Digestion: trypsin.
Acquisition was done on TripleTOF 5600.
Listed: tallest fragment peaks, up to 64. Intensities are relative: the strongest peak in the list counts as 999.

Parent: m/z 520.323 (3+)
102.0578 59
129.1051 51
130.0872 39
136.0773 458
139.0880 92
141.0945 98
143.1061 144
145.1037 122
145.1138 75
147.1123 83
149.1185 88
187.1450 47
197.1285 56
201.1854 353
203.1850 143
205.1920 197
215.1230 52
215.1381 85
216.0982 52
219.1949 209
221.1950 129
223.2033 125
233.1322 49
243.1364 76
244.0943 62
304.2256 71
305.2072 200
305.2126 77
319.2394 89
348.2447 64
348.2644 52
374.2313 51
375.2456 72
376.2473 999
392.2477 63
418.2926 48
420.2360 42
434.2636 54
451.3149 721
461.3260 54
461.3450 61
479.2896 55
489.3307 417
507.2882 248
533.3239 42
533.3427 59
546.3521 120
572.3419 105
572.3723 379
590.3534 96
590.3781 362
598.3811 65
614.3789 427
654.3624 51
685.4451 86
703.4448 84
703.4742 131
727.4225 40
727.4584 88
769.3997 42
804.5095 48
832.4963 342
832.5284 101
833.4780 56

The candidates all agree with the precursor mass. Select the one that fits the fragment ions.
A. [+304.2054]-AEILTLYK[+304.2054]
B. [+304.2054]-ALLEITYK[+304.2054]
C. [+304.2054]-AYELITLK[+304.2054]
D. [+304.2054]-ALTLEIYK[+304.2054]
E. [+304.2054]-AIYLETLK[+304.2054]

Selected: D, [+304.2054]-ALTLEIYK[+304.2054]. b and y ion matches: 5 for A, 5 for B, 2 for C, 7 for D and 3 for E.

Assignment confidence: 99%
Peak annotations: 136.0773 [Imm-Y], 187.1450 [internal-LT-CO], 197.1285 [internal-LT-H2O], 215.1381 [internal-LT], 305.2126 [whole tag], 376.2473 [b1], 451.3149 [y1], 489.3307 [b2], 572.3723 [b3-H2O], 590.3781 [b3], 614.3789 [y2], 685.4451 [b4-H2O], 727.4584 [y3], 804.5095 [a5], 832.4963 [b5]